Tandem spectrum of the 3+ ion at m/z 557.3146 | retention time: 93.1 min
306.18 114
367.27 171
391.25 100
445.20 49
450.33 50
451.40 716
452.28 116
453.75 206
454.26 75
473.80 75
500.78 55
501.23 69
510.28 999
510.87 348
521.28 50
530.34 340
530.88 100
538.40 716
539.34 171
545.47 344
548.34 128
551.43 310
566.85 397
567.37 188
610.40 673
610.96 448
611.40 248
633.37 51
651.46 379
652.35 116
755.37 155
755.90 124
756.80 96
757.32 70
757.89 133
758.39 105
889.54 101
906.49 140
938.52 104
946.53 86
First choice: ARHRPDRGLC[Carbamidomethyl]K[TMTpro] - 99%
PTMs: carbamidomethylation on C10 and a TMTpro tag on K11; Share of listed intensity explained: 33%; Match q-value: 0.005; Protein: Neuronal tyrosine-phosphorylated phosphoinositide-3-kinase adapter 1 (NYAP1, Q6ZVC0); Location: 795-805; Observed mass: 1668.922 Da
Ions assigned: y1 +K[TMTpro] = 451.40, y2++ +C[Carbamidomethyl] = 306.18, y4++ +GL = 391.25, b4 = 521.28, b6++ +PD = 367.27, b7 +R = 889.54, b7++ = 445.20, b8 +G = 946.53, b8++ = 473.80, b9++ +L = 530.34, b10++ +C[Carbamidomethyl] = 610.40, parent-H2O+++ = 551.43, y1 iso1 = 452.28

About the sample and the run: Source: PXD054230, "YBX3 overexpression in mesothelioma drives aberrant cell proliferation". The biological material was derived from Homo sapiens. Sample details: material: cultured cells; mixed conditions: mesothelioma patient-derived cell lines 7T, 8T, 13T and healthy primary control cells. Enzyme: trypsin. Acquired on Orbitrap Fusion Lumos with CID. Fragment m/z values are accurate only to about 0.5.